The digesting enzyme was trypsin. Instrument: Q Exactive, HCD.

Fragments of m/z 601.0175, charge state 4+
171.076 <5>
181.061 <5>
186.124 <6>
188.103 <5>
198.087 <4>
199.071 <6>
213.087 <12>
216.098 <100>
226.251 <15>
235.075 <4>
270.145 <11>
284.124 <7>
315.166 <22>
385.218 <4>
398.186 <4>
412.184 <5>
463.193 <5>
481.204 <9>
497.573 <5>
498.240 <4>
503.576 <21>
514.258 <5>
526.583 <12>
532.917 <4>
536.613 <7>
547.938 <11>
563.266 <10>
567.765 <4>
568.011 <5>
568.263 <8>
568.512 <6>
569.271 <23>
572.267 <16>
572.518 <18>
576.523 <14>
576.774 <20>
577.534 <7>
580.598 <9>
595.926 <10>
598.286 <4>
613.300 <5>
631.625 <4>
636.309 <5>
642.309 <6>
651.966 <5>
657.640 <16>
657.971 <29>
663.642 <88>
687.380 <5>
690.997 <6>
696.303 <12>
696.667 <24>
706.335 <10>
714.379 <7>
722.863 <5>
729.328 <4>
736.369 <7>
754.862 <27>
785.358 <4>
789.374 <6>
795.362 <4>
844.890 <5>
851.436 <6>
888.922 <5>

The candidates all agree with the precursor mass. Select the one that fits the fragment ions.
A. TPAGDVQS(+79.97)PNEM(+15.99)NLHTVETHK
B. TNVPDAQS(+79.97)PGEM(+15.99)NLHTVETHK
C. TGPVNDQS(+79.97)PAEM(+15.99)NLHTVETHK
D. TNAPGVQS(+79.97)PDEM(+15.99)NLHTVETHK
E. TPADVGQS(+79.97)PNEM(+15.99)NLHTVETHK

Choice B, TNVPDAQS(+79.97)PGEM(+15.99)NLHTVETHK. Number of matched b and y ions: 6 for A, 13 for B, 5 for C, 7 for D and 6 for E.

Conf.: near certain
Ion assignments: 188.10 = a2, 198.09 = b2-H2O, 199.07 = b2-NH3, 216.10 = b2, 284.12 = int. PDA, 315.17 = b3, 385.22 = y3, 412.18 = int. PDAQ, 503.58 = y13^3+, 514.26 = y4, 576.52 = parent-H3PO4^4+, 576.77 = parent-H3PO4^4+ iso1, 598.29 = b6, 613.30 = y10^2+, 696.30 = y18^3+, 706.34 = y12^2+, 714.38 = y6, 722.86 = y13-CH4SO^2+, 729.33 = y19^3+, 754.86 = y13^2+, 789.37 = y14-H3PO4^2+, 795.36 = b8-H3PO4, 851.44 = y7, 888.92 = y16-H3PO4^2+